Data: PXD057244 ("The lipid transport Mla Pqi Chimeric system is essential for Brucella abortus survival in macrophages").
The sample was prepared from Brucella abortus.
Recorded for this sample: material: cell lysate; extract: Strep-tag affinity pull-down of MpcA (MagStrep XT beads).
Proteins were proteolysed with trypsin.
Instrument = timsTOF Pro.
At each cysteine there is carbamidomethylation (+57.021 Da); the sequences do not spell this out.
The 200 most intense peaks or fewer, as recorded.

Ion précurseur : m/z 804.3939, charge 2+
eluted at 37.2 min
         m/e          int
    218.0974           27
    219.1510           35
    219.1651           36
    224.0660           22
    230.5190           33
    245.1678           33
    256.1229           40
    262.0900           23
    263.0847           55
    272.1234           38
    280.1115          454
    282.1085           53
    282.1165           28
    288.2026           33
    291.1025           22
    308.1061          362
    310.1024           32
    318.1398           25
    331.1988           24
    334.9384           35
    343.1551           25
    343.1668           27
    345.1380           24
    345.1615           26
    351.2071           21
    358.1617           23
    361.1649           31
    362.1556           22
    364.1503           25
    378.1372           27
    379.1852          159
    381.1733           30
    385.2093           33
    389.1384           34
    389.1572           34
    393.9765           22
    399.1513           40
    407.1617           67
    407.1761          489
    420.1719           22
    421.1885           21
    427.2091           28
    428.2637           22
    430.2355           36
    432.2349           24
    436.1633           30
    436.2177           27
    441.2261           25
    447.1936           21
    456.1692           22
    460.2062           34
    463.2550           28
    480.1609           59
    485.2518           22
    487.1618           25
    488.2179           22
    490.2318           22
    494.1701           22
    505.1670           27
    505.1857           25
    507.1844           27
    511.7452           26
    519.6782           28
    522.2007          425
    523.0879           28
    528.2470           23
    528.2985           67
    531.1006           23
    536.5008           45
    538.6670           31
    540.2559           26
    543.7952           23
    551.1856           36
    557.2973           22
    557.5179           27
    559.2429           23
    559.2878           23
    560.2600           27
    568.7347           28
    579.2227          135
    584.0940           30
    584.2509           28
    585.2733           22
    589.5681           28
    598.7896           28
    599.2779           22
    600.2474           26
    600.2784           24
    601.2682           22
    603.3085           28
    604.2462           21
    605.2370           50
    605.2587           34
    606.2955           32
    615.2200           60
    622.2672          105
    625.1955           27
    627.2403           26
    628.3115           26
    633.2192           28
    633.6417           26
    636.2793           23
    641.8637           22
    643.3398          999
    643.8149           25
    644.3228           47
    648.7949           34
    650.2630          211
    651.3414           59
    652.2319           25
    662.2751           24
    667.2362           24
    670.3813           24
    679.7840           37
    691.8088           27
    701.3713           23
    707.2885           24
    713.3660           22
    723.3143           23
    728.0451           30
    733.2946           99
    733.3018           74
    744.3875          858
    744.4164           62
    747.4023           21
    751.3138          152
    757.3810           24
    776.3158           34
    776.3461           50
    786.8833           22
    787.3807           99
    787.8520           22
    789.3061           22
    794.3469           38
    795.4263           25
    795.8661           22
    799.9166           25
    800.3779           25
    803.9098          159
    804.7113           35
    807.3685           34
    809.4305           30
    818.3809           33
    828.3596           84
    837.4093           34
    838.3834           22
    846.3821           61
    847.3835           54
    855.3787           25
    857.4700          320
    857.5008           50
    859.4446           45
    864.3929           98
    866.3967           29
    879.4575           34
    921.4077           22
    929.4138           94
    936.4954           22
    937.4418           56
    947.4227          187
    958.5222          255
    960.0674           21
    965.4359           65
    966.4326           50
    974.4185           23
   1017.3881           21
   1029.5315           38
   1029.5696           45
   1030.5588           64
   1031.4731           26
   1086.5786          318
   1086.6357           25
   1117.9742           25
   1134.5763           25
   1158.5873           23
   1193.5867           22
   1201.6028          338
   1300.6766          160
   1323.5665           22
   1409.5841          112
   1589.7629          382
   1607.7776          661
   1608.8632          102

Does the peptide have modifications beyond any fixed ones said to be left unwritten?
No modification to report.

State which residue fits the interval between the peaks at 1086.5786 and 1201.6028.
The residue matching the gap of 115.0242 is aspartate (D), residue mass 115.0269.

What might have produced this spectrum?
CFVDGATLTPEEIR
How sure: secure

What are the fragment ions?
643.3398 → y_5+
744.3875 → y_6+
1607.7776 → precursor+
407.1761 → b_3+
280.1115 → a_2+
522.2007 → b_4+
308.1061 → b_2+
1201.6028 → y_11+
857.4700 → y_7+
1086.5786 → y_10+
958.5222 → y_8+
650.2630 → b_6+
947.4227 → b_9-H2O+
1300.6766 → y_12+
379.1852 → a_3+
751.3138 → b_7+
579.2227 → b_5+
622.2672 → a_6+
733.2946 → b_7-H2O+
864.3929 → b_8+
965.4359 → b_9+
846.3821 → b_8-H2O+
937.4418 → a_9+
847.3835 → b_8-H2O+ isotope
966.4326 → b_9+ isotope
1029.5696 → y_9+
272.1234 → VDG internal
288.2026 → y_2+
345.1380 → DGAT internal
543.7952 → y_10++
723.3143 → a_7+
795.8661 → precursor-NH3++